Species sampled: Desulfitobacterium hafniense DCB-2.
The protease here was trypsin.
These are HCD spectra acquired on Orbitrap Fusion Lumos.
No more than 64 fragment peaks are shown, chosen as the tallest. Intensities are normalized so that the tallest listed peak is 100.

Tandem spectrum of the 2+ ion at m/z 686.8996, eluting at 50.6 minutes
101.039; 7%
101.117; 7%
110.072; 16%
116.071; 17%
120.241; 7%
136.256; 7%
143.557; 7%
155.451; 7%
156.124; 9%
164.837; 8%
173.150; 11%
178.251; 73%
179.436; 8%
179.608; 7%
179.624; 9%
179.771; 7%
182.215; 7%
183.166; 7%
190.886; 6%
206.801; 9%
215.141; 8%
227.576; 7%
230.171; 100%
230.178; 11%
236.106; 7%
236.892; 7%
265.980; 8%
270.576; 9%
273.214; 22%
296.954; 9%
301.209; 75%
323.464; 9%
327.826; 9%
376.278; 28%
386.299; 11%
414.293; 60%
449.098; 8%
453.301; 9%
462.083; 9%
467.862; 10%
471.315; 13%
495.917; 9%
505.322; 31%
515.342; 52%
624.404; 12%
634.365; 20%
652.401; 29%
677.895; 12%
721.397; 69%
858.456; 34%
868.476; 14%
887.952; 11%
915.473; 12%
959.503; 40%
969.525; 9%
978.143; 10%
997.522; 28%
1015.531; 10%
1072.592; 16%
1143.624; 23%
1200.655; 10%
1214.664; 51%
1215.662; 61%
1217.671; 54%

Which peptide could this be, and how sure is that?
1. [TMT6plex]-ALTHSEEK[TMT6plex] (secure, 99%)

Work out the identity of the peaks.
110.072: imm H, 215.141: internal-LT, 230.171: intact tag, 273.214: a1, 301.209: b1, 376.278: y1, 386.299: a2, 414.293: b2, 505.322: y2, 515.342: b3, 624.404: a4, 634.365: y3, 652.401: b4, 677.895: parent-H2O 2+, 721.397: y4, 858.456: y5, 868.476: b6, 959.503: y6, 969.525: a7, 997.522: b7, 1072.592: y7

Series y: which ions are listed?
y1, y2, y3, y4, y5, y6 and y7.

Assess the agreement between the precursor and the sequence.
Theoretical m/z 686.8955; mass error +6.0 ppm.

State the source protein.
Pyruvate phosphate dikinase PEP/pyruvate-binding (Dhaf_1046, B8FZN2), residues 245 to 252.